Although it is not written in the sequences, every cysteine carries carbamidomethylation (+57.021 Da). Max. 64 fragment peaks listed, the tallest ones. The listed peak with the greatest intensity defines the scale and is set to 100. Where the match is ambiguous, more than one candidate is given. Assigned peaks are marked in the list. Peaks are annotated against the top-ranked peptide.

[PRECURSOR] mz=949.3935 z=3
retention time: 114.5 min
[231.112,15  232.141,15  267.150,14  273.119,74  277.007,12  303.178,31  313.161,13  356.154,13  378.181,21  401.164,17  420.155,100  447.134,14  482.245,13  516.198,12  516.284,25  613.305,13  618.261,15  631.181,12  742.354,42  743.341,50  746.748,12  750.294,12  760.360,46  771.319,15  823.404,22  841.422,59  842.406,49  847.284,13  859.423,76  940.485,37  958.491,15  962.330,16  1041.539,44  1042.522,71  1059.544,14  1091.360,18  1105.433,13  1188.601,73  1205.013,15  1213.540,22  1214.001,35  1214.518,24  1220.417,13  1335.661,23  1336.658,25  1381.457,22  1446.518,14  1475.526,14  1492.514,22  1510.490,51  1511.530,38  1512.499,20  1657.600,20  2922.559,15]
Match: none found
Observed mass: 2845.159 Da

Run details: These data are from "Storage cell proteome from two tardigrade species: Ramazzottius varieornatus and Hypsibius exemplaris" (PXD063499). Species in the dataset: Ramazzottius varieornatus and Hypsibius exemplaris. Experimental condition: material: storage cells; treatment: starved 48 h. enzyme=trypsin. The spectra come from Orbitrap Exploris 480, and fragmentation was by HCD.